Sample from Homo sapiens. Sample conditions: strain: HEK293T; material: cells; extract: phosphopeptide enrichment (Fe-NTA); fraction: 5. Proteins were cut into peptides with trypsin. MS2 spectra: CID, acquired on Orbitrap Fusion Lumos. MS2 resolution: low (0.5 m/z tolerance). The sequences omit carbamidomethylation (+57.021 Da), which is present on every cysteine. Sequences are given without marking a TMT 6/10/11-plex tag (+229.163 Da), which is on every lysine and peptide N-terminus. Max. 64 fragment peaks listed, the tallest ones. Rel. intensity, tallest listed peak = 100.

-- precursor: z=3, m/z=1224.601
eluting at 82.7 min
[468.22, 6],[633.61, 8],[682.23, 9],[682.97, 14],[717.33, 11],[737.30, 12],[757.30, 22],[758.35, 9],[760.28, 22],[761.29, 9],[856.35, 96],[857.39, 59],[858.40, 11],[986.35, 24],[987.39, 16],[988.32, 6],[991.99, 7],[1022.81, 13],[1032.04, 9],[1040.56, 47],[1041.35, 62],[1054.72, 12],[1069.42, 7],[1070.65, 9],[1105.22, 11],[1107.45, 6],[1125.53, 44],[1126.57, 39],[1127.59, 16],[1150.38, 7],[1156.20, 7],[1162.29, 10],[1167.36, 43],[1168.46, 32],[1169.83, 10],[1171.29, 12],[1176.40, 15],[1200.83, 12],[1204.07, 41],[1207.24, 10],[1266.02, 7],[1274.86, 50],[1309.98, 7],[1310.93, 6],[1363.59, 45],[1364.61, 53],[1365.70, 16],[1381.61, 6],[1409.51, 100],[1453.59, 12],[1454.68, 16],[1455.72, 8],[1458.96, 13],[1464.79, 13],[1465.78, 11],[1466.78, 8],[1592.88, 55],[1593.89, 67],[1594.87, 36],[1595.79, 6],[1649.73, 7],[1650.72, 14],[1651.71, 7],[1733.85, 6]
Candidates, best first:
#1 TPETVVPTAPELQPSTSTDQPVT[Phospho]PEPTSQATR (moderate)
Precursor neutral mass: 3670.781 Da
Explained peaks: 856.35 b6 | 1593.89 b13 isotope | 857.39 b6 isotope | 1592.88 b13 | 1040.56 y19^2 | 1363.59 y12 | 1125.53 b9 | 1167.36 y10 | 1204.07 b21^2 | 1126.57 b9 isotope | 1168.46 y10 isotope | 986.35 y9 | 760.28 y7 | 757.30 b5 | 987.39 y9 isotope | 1176.40 y22-H3PO4^2 | 1458.96 y28-H3PO4^2 | 1464.79 b12 | 1465.78 b12 isotope | 758.35 b5 isotope | 761.29 y7 isotope | 682.23 y12^2 | 1649.73 b30-H3PO4^2 | 1309.98 y24^2 | 1150.38 y10-NH3 | 1069.42 y10-H3PO4 | 1107.45 b9-H2O